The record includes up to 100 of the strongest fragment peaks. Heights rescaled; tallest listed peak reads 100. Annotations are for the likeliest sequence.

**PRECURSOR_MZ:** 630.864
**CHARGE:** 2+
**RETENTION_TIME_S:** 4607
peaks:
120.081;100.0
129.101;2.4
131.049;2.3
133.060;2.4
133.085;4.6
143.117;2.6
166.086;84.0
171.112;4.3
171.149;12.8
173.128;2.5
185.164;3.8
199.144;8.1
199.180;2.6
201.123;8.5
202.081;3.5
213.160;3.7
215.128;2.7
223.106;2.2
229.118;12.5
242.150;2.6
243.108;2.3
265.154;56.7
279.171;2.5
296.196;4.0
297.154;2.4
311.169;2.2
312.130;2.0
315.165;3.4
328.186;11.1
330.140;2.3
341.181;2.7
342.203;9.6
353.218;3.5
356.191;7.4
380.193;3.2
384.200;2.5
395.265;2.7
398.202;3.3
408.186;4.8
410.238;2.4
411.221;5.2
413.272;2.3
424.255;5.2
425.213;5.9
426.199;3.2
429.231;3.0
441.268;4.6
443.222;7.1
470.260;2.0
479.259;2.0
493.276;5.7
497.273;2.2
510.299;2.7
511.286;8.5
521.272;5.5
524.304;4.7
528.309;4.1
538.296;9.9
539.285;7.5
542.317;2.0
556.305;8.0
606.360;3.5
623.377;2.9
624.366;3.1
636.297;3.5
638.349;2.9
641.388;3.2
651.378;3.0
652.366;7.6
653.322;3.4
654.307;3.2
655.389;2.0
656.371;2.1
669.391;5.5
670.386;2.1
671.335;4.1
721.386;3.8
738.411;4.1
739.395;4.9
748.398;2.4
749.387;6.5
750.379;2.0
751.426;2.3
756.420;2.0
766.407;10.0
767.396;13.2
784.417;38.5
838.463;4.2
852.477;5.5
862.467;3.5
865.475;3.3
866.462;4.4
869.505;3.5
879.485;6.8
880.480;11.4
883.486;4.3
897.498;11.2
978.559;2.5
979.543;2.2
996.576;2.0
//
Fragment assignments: y1 166.086 | y2 265.154 | b2 171.112 | b3 242.150 | b4 356.191 | b5 443.222 | b6 556.305 | b7 669.391 | b8 784.417 | b9 897.498 | b10 996.576 | b5-18 425.213 | b5-17 426.199 | b6-18 538.296 | b6-17 539.285 | b7-18 651.378 | b7-17 652.366 | b8-18 766.407 | b8-17 767.396 | b9-18 879.485 | b9-17 880.480 | b10-18 978.559 | b10-17 979.543 | a2 143.117 | a6 528.309 | a8 756.420 | a9 869.505 | int(VV-28) 171.149 | int(SL-28) 173.128 | int(LV-28) 185.164 | int(VV) 199.144 | int(SL) 201.123 | int(NS) 202.081 | int(LV) 213.160 | int(LD) 229.118 | int(GAN) 243.108 | int(NSL-18) 297.154 | int(NSL) 315.165 | int(DLV) 328.186 | int(GANS) 330.140 | int(LLD) 342.203 | int(SLLD) 429.231 | int(LDLV) 441.268 | F immonium 120.081
Match: LGANSLLDLVVF 99%
Mods: none; Chemical formula: C59H97N13O17; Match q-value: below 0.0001; Neutral mass: 1259.713 Da

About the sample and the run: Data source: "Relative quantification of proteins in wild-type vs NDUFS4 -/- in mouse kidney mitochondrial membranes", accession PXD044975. Organism of origin: Mus musculus. Kidney mitochondrial membranes (20 µg) digested with trypsin in 0.5% deoxycholate for 48 h; deoxycholate removed by ethyl acetate extraction; nano C18 reverse-phase LC, 84 min gradient; Q Exactive Plus, HCD top-10 DDA, label-free. Sample details: material: kidney mitochondrial membranes; genotype: Ndufs4 knockout (-/-); health: Leigh syndrome model; time: age 4-5 weeks. Proteolytic enzyme: trypsin. Fragment ions were generated by HCD.